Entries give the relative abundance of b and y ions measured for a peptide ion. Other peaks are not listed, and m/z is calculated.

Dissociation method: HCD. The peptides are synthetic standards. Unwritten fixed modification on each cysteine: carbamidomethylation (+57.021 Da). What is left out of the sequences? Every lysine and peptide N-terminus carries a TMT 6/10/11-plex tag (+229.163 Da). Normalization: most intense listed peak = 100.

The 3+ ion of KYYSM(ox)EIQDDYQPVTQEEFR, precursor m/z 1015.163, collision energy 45
175.1190	57	y1
226.1186	2	y3 2+
294.2177	21	b1 2+
322.1874	77	y2
375.7494	33	b2 2+
451.2299	26	y3
457.2810	56	b3 2+
500.7970	99	b4 2+
574.3148	9	b5 2+
580.2725	11	y4
587.4281	55	b1
638.8361	18	b6 2+
695.3781	3	b7 2+
708.3311	18	y5
750.4915	29	b2
809.3788	41	y6
874.4343	3	b10 2+
908.4472	21	y7
913.5547	22	b3
1000.5868	27	b4
1005.5000	100	y8
1133.5586	9	y9
1276.6648	3	b6
1296.6219	25	y10
1411.6488	11	y11
1526.6758	5	y12

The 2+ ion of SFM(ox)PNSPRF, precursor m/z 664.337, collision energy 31
317.2022	45	b1
419.2401	40	y3
464.2707	49	b2
506.2722	17	y4
581.7975	43	b8 2+
611.3060	100	b3
717.3679	91	y6
822.4017	32	b5
864.4033	14	y7
909.4338	58	b6
1011.4717	25	y8

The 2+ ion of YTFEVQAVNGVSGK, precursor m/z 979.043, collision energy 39
376.2757	18	y1
393.2336	47	b1
433.2972	35	y2
494.2812	35	b2
520.3292	56	y3
619.3976	10	y4
641.3496	26	b3
676.4191	27	y5
770.3922	100	b4
790.4620	47	y6
869.4606	38	b5
889.5305	22	y7
960.5676	21	y8
997.5192	42	b6
1068.5563	34	b7
1088.6261	16	y9
1167.6248	15	b8
1187.6946	12	y10
1281.6677	6	b9
1316.7372	4	y11
1338.6891	5	b10
1437.7576	4	b11
1463.8055	4	y12
1564.8533	3	y13

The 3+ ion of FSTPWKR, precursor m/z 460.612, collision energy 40
175.1190	100	y1
359.7317	2	y3 2+
377.2386	48	b1
408.2581	22	y4 2+
458.7820	5	y5 2+
464.2707	71	b2
502.2979	18	y6 2+
532.3768	3	y2
565.3184	90	b3
603.3578	20	b6 2+
815.5089	18	y4
848.4504	11	b5
916.5566	3	y5
1003.5886	12	y6

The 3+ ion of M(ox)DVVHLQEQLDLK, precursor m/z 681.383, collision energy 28
376.2757	58	y1
414.2178	100	b5 2+
470.7598	42	b6 2+
489.3598	67	y2
492.2325	8	b2
534.7891	67	b7 2+
591.3010	8	b3
599.3104	75	b8 2+
604.3867	92	y3
663.3397	100	b9 2+
676.8904	25	y9 2+
690.3694	42	b4
717.4708	67	y4
719.8817	33	b10 2+
775.9588	8	y11 2+
777.3952	42	b11 2+
827.4283	25	b5
833.9372	8	b12 2+
845.5294	42	y5
940.5123	8	b6
974.5720	42	y6
1102.6306	25	y7

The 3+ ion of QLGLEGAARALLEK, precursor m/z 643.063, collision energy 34
309.7048	3	y3 2+
358.2288	43	b1
376.2757	39	y1
471.3128	24	b2
479.8160	3	y6 2+
505.3183	27	y2
515.3345	2	y7 2+
528.3343	9	b3
550.8531	2	y8 2+
563.3325	38	b9 2+
579.3638	100	y9 2+
598.8511	8	b10 2+
618.4024	29	y3
641.4184	12	b4
655.3931	5	b11 2+
700.4271	5	y11 2+
728.9379	30	y12 2+
731.4865	12	y4
770.4610	26	b5
776.4564	17	b13 2+
785.4799	49	y13 2+
802.5236	16	y5
827.4824	5	b6
898.5195	6	b7
969.5566	2	b8

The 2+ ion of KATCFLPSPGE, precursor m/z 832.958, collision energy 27
205.0819	2	y2
302.1347	100	y3
389.1667	7	y4
486.2195	47	y5
533.8096	22	b5 2+
587.4281	3	b1
590.3516	88	b6 2+
599.3035	5	y6
638.8781	8	b7 2+
658.4652	2	b2
682.3940	67	b8 2+
759.4312	7	b10 2+
919.5435	2	b4
1066.6119	13	b5
1179.6960	48	b6
1363.7808	13	b8

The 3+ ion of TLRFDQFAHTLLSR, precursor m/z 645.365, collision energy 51
175.1190	100	y1
262.1510	23	y2
300.7052	20	b3 2+
331.2179	53	b1
375.2350	13	y3
431.7528	78	b5 2+
444.3019	30	b2
488.3191	17	y4
495.7821	40	b6 2+
569.3163	35	b7 2+
589.3668	29	y5
604.8349	32	b8 2+
726.4257	7	y6
797.4628	12	y7
862.4984	19	b5
1137.6254	5	b7

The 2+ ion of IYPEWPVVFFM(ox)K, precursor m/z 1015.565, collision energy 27
343.2543	3	b1
376.2757	1	y1
506.3176	6	b2
523.3112	1	y2
556.8224	1	y7 2+
603.3704	1	b3
649.8621	1	y8 2+
670.3796	1	y3
732.4130	2	b4
762.9097	1	y10 2+
817.4479	1	y4
844.4414	1	y11 2+
916.5164	1	y5
918.4922	2	b5
1015.5450	100	b6
1112.6376	2	y7
1114.6134	1	b7
1213.6819	1	b8
1298.7169	1	y8
1360.7502	1	b9
1507.8187	1	b10
1524.8123	1	y10

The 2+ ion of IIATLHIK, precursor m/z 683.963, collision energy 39
343.2543	84	b1
376.2757	100	y1
456.3383	50	b2
489.3598	64	y2
527.3754	38	b3
626.4187	67	y3
628.4232	46	b4
739.5027	19	y4
741.5072	47	b5
840.5505	24	y5
878.5661	39	b6
911.5876	32	y6
991.6501	10	b7
1024.6716	29	y7

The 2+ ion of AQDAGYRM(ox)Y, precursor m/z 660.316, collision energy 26
182.0812	1	y1
301.2073	9	b1
329.1166	5	y2
429.2659	6	b2
485.2177	2	y3
496.2616	26	b7 2+
544.2928	100	b3
569.7793	14	b8 2+
615.3300	11	b4
672.3514	12	b5
705.3025	3	y5
776.3396	72	y6
835.4147	11	b6
891.3665	3	y7
991.5159	1	b7
1019.4251	7	y8